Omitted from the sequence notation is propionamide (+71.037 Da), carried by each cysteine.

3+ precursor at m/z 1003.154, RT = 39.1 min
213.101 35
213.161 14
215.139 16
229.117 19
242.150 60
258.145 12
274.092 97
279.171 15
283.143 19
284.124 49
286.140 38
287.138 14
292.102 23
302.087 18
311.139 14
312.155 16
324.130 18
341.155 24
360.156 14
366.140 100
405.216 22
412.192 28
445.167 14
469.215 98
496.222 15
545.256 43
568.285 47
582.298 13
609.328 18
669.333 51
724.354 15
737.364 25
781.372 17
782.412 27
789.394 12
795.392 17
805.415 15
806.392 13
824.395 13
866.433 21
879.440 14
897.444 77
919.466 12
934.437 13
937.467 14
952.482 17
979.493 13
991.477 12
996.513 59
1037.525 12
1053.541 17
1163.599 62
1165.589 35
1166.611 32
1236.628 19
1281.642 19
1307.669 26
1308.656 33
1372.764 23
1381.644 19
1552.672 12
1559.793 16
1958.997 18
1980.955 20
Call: LQYFGQSLSGGQDLTMDGLVDLTVGAQGH
Estimated confidence: 0.99
Calculated monoisotopic mass: 3006.4393 Da
Share of listed intensity explained: 50%
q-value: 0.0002
Protein: Integrin alpha-M (ITGAM, P11215)
Location: 580-608
Organism: Homo sapiens
Measured neutral mass: 3006.440 Da
Specificity: one end was not made by the enzyme
Residues the ladder does not order: L1-Q2, F4-Q6, S9-D13, L14-M16, G18-L19, G28-H29
Identified fragments: [(213.101, "y2"), (213.161, "internal LV"), (215.139, "internal LT"), (229.117, "internal DL"), (242.150, "b2"), (258.145, "internal LSG"), (283.143, "internal YF-CO"), (286.140, "internal DGL"), (311.139, "internal YF"), (324.130, "y3-NH3"), (341.155, "y3"), (405.216, "b3"), (412.192, "y4"), (469.215, "y5"), (496.222, "internal QYFG"), (568.285, "y6"), (669.333, "y7"), (737.364, "b6"), (782.412, "y8"), (806.392, "b7-H2O"), (824.395, "b7"), (879.440, "y9-H2O"), (897.444, "y9"), (919.466, "b8-H2O"), (937.467, "b8"), (979.493, "y10-NH3"), (996.513, "y10"), (1166.611, "y12"), (1281.642, "y13"), (1381.644, "b13")]

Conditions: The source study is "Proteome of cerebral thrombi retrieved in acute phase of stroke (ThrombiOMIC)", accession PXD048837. Derived from Homo sapiens. Conditions of this sample: material: cerebral thrombus; clinical group: acute ischemic stroke with large vessel occlusion; treatment: mechanical thrombectomy; extract: gel portion 130-40 kDa, in-gel tryptic digest. Proteins were cut into peptides with trypsin. The peptide ions were fragmented by HCD; the mass spectrometer was Q Exactive.